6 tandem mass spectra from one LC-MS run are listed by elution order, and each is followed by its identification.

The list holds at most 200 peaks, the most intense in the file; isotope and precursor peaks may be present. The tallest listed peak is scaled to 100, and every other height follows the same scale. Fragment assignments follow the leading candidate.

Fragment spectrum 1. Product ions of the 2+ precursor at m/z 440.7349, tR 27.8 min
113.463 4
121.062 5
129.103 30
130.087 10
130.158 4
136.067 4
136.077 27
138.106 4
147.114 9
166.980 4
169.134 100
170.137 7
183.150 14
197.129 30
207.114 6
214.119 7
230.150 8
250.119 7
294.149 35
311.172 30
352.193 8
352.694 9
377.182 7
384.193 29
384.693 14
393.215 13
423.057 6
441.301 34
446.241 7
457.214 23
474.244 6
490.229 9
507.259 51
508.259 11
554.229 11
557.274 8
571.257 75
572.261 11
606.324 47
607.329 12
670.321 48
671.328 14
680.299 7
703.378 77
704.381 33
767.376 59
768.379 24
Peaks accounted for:
  147.114 y1
  294.149 y2
  457.214 y3
  571.257 y4
  670.321 y5
  767.376 y6
  384.193 y6(2+)
  129.103 y1-H2O
  130.087 y1-NH3
  230.150 y2-CH4SO
  393.215 y3-CH4SO
  507.259 y4-CH4SO
  554.229 y4-NH3
  606.324 y5-CH4SO
  703.378 y6-CH4SO
  352.193 y6-CH4SO(2+)
  183.150 a2
  169.134 int. PV-CO
  197.129 int. PV
  214.119 int. VN
  311.172 int. PVN
  377.182 int. VNY
  136.077 imm. Y
  170.137 int. PV-CO isotope
  384.693 y6(2+) isotope
  508.259 y4-CH4SO isotope
  572.261 y4 isotope
  607.329 y5-CH4SO isotope
  671.328 y5 isotope
  704.381 y6-CH4SO isotope
  768.379 y6 isotope
Top candidate: IPVNYM(ox)K (very strong)
Mods: oxidation on M6; Elemental formula: C40H65N9O11S; Backbone bonds with an ion: 6 of 6

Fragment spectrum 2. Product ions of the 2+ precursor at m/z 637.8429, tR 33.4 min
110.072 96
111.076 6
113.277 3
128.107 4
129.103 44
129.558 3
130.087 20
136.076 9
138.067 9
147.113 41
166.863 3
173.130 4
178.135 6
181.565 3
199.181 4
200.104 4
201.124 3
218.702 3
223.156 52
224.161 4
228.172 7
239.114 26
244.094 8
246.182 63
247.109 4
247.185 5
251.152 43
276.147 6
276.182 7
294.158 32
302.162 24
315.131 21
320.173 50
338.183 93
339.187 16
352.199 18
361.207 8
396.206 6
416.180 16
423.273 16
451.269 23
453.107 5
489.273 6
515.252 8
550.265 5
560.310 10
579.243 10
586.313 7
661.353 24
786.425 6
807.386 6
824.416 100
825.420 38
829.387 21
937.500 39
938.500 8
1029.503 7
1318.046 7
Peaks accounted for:
  147.113 y1
  246.182 y2
  361.207 y3
  489.273 y4
  560.310 y5
  661.353 y6
  824.416 y7
  937.500 y8
  201.124 b2
  338.183 b3
  451.269 b4
  786.425 b7
  1029.503 b9
  515.252 b9(2+)
  129.103 y1-H2O
  130.087 y1-NH3
  228.172 y2-H2O
  807.386 y7-NH3
  320.173 b3-H2O
  173.130 a2
  423.273 a4
  200.104 int. AQ
  223.156 int. HI-CO
  239.114 int. TH
  244.094 int. QD
  251.152 int. HI
  315.131 int. AQD
  352.199 int. THI
  416.180 int. TAQD
  110.072 imm. H
  136.076 imm. Y
  111.076 imm. H isotope
  224.161 int. HI-CO isotope
  247.185 y2 isotope
  339.187 b3 isotope
  825.420 y7 isotope
  938.500 y8 isotope
Top candidate: VTHIYTAQDVK (very strong)
Mods: none; Elemental formula: C57H91N15O18; Backbone bonds with an ion: 9 of 10

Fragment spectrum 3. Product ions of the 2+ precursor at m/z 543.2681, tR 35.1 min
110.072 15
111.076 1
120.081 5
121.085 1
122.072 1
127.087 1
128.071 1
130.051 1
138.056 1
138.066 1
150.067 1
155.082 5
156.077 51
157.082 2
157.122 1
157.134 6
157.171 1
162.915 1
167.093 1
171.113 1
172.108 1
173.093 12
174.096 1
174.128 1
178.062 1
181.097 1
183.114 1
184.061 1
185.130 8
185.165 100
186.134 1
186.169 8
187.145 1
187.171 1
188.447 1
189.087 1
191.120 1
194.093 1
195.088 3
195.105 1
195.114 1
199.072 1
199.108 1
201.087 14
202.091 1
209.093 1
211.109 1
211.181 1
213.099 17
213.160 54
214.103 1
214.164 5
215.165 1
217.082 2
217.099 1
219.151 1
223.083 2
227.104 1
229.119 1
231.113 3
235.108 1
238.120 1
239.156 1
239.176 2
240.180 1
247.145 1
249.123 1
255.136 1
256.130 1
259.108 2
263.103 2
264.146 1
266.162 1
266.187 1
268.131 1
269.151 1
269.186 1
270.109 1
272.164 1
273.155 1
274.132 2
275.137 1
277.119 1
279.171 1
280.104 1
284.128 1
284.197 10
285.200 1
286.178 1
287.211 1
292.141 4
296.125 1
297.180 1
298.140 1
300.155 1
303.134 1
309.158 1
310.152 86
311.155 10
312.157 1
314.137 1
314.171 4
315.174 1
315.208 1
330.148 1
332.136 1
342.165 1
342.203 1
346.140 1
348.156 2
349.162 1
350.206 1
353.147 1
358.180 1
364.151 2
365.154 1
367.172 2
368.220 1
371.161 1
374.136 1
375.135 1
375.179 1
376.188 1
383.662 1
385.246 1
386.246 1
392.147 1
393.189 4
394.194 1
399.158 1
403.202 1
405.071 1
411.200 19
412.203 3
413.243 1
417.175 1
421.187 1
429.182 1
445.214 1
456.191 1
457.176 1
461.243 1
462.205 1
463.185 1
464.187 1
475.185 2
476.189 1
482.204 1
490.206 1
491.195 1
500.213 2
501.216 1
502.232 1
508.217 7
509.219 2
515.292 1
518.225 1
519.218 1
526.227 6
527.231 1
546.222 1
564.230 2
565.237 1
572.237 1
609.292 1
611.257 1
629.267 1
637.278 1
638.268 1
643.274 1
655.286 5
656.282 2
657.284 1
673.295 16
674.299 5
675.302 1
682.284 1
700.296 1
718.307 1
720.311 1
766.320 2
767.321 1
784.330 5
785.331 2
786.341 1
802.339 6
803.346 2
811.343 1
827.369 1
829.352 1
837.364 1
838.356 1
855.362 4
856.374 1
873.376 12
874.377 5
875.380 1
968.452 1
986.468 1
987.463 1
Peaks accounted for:
  156.077 y1
  213.099 y2
  310.152 y3
  411.200 y4
  526.227 y5
  673.295 y6
  802.339 y7
  873.376 y8
  986.468 y9
  213.160 b2
  284.197 b3
  413.243 b4
  138.066 y1-H2O
  195.088 y2-H2O
  292.141 y3-H2O
  393.189 y4-H2O
  508.217 y5-H2O
  655.286 y6-H2O
  784.330 y7-H2O
  855.362 y8-H2O
  968.452 y9-H2O
  266.187 b3-H2O
  185.165 a2
  385.246 a4
  127.087 int. PG-CO
  155.082 int. PG
  157.134 int. LA-CO
  171.113 int. TP-CO
  173.093 int. AE-CO
  181.097 int. TP-H2O
  185.130 int. LA
  189.087 int. DT-CO
  199.072 int. DT-H2O
  199.108 int. TP
  201.087 int. AE
  217.082 int. DT
  235.108 int. FD-CO
  238.120 int. TPG-H2O
  249.123 int. EF-CO
  256.130 int. TPG
  259.108 int. EF-H2O
  263.103 int. FD
  277.119 int. EF
  296.125 int. DTP-H2O
  314.137 int. DTP
  314.171 int. LAE
  330.148 int. AEF-H2O
  346.140 int. FDT-H2O
  348.156 int. AEF
  364.151 int. FDT
  374.136 int. EFD-H2O
  392.147 int. EFD
  461.243 int. LAEF
  463.185 int. AEFD
  110.072 imm. H
  120.081 imm. F
  111.076 imm. H isotope
  121.085 imm. F isotope
  157.082 y1 isotope
  174.096 int. AE-CO isotope
  186.134 int. LA isotope
  186.169 a2 isotope
  187.171 a2 2nd isotope
  202.091 int. AE isotope
  214.103 y2 isotope
  214.164 b2 isotope
  215.165 b2 2nd isotope
  285.200 b3 isotope
  311.155 y3 isotope
  312.157 y3 2nd isotope
  315.174 int. LAE isotope
  349.162 int. AEF isotope
  365.154 int. FDT isotope
  375.135 int. EFD-H2O isotope
  386.246 a4 isotope
  394.194 y4-H2O isotope
  412.203 y4 isotope
  464.187 int. AEFD isotope
  509.219 y5-H2O isotope
  527.231 y5 isotope
  674.299 y6 isotope
  675.302 y6 2nd isotope
  785.331 y7-H2O isotope
  786.341 y7-H2O 2nd isotope
  803.346 y7 isotope
  874.377 y8 isotope
  875.380 y8 2nd isotope
Top candidate: VLAEFDTPGH (very strong)
Mods: none; Elemental formula: C49H72N12O16; Backbone bonds with an ion: 9 of 9

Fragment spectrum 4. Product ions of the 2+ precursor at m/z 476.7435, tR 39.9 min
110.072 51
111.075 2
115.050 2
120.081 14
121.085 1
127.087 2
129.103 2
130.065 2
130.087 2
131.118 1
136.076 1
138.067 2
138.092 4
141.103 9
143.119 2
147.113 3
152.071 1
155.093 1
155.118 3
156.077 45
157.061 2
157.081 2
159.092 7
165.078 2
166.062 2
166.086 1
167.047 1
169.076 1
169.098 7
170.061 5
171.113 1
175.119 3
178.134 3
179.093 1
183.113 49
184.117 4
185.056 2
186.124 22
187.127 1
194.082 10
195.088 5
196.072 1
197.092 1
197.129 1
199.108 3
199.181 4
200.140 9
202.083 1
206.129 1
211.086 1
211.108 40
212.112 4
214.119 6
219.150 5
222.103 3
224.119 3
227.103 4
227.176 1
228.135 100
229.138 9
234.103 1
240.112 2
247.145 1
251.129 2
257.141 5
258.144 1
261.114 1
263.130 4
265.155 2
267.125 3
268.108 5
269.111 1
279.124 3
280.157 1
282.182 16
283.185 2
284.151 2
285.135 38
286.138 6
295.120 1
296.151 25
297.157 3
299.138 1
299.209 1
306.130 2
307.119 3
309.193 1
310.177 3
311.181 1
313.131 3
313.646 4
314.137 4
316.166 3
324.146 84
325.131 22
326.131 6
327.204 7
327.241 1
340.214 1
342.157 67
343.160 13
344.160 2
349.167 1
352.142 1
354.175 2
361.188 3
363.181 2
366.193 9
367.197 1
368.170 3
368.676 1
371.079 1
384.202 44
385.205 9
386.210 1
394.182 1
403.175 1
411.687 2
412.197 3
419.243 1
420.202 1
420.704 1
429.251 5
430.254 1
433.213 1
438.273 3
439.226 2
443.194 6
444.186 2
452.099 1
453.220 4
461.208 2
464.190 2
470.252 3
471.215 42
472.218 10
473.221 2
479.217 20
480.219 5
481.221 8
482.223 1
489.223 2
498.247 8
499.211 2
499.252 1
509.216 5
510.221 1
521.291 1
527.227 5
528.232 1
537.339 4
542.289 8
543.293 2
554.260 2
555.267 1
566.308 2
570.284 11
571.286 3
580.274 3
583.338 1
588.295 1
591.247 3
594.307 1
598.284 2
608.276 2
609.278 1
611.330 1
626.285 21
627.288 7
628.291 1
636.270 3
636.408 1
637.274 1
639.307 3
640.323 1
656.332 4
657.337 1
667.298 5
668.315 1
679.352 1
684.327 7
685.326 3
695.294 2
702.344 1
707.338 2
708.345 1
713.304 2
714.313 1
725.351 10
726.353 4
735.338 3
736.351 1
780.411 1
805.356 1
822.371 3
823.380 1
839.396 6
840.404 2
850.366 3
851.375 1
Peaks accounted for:
  156.077 y1
  342.157 y2
  479.217 y3
  626.285 y4
  313.646 y4(2+)
  725.351 y5
  363.181 y5(2+)
  839.396 y6
  420.202 y6(2+)
  228.135 b2
  327.204 b3
  611.330 b5
  138.067 y1-H2O
  324.146 y2-H2O
  461.208 y3-H2O
  608.276 y4-H2O
  822.371 y6-NH3
  411.687 y6-NH3(2+)
  211.108 b2-NH3
  309.193 b3-H2O
  310.177 b3-NH3
  594.307 b5-NH3
  200.140 a2
  299.209 a3
  583.338 a5
  186.124 int. NV-CO
  214.119 int. NV
  219.150 int. VF-CO
  247.145 int. VF
  257.141 int. FH-CO
  285.135 int. FH
  361.188 int. NVF
  384.202 int. VFH
  471.215 int. FHW
  498.247 int. NVFH
  570.284 int. VFHW
  110.072 imm. H
  120.081 imm. F
  159.092 imm. W
  111.075 imm. H isotope
  121.085 imm. F isotope
  157.081 y1 isotope
  187.127 int. NV-CO isotope
  212.112 b2-NH3 isotope
  229.138 b2 isotope
  258.144 int. FH-CO isotope
  286.138 int. FH isotope
  311.181 b3-NH3 isotope
  343.160 y2 isotope
  344.160 y2 2nd isotope
  385.205 int. VFH isotope
  386.210 int. VFH 2nd isotope
  420.704 y6(2+) isotope
  472.218 int. FHW isotope
  473.221 int. FHW 2nd isotope
  480.219 y3 isotope
  499.252 int. NVFH isotope
  571.286 int. VFHW isotope
  609.278 y4-H2O isotope
  627.288 y4 isotope
  628.291 y4 2nd isotope
  726.353 y5 isotope
  823.380 y6-NH3 isotope
  840.404 y6 isotope
Top candidate: LNVFHWH (very strong)
Mods: none; Elemental formula: C47H61N13O9; Backbone bonds with an ion: 6 of 6

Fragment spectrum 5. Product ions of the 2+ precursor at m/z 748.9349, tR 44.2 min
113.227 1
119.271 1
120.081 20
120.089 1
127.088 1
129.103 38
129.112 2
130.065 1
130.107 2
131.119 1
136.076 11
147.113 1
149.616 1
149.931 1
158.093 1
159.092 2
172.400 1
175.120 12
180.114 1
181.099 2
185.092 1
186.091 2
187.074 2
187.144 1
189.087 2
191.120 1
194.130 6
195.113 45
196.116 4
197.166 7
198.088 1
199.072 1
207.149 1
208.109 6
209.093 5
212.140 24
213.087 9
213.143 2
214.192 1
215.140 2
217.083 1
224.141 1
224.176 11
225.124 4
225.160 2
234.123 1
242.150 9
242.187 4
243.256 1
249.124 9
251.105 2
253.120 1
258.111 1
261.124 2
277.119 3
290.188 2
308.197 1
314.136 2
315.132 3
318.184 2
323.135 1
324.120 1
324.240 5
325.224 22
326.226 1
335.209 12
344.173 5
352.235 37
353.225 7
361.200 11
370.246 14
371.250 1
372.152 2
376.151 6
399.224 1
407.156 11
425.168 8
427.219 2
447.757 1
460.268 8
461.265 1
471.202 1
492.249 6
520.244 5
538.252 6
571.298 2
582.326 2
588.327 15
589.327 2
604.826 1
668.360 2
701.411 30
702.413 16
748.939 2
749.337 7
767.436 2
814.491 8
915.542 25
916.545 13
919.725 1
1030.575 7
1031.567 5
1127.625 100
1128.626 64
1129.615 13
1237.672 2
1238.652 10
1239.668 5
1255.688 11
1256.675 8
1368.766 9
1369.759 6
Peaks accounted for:
  175.120 y1
  361.200 y2
  460.268 y3
  588.327 y4
  701.411 y5
  814.491 y6
  915.542 y7
  1030.575 y8
  1127.625 y9
  1255.688 y10
  1368.766 y11
  242.187 b2
  370.246 b3
  582.326 b5
  158.093 y1-NH3
  344.173 y2-NH3
  571.298 y4-NH3
  1237.672 y10-H2O
  1238.652 y10-NH3
  224.176 b2-H2O
  225.160 b2-NH3
  352.235 b3-H2O
  214.192 a2
  748.939 p(2+)
  185.092 int. PD-CO
  187.144 int. TI-CO
  189.087 int. DT-CO
  199.072 int. DT-H2O
  213.087 int. PD
  215.140 int. TI
  217.083 int. DT
  242.150 int. IQ
  314.136 int. PDT
  427.219 int. PDTI
  668.360 int. PDTIIQ
  159.092 imm. W
  371.250 b3 isotope
  589.327 y4 isotope
  702.413 y5 isotope
  916.545 y7 isotope
  1128.626 y9 isotope
  1369.759 y11 isotope
Top candidate: KIQPDTIIQVWR (very strong)
Mods: none; Elemental formula: C69H113N19O18; Backbone bonds with an ion: 11 of 11

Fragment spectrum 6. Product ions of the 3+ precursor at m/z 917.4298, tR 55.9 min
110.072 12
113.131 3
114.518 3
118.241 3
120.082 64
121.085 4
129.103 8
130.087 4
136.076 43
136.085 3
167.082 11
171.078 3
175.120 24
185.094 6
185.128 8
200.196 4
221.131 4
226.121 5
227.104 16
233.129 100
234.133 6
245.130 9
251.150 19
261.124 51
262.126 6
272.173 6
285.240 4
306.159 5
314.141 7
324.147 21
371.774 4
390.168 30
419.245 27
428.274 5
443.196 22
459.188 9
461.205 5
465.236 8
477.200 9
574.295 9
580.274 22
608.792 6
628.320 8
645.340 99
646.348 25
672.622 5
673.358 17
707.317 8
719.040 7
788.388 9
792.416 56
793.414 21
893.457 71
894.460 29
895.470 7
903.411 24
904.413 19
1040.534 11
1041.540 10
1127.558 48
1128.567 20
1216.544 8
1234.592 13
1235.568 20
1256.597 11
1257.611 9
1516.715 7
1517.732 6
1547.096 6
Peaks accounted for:
  175.120 y1
  306.159 y2
  419.245 y3
  645.340 y5
  792.416 y6
  893.457 y7
  1040.534 y8
  1127.558 y9
  1256.597 y10
  1516.715 y12
  324.147 b2
  461.205 b3
  574.295 b4
  673.358 b5
  788.388 b6
  903.411 b7
  628.320 y5-NH3
  443.196 b3-H2O
  1216.544 b10-H2O
  167.082 int. PS-H2O
  185.094 int. PS
  227.104 int. PE
  233.129 int. PY-CO
  245.130 int. FP
  251.150 int. HL
  261.124 int. PY
  390.168 int. PYE
  477.200 int. PYES
  110.072 imm. H
  120.082 imm. F
  136.076 imm. Y
  121.085 imm. F isotope
  234.133 int. PY-CO isotope
  262.126 int. PY isotope
  646.348 y5 isotope
  793.414 y6 isotope
  894.460 y7 isotope
  895.470 y7 2nd isotope
  904.413 b7 isotope
  1041.540 y8 isotope
  1128.567 y9 isotope
  1257.611 y10 isotope
Top candidate: HWHLVDDPSFPYESFTFPELMR (very strong)
Mods: none; Elemental formula: C130H176N30O35S; Backbone bonds with an ion: 16 of 21

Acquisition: The specimen is from Homo sapiens. Precursors were fragmented using HCD.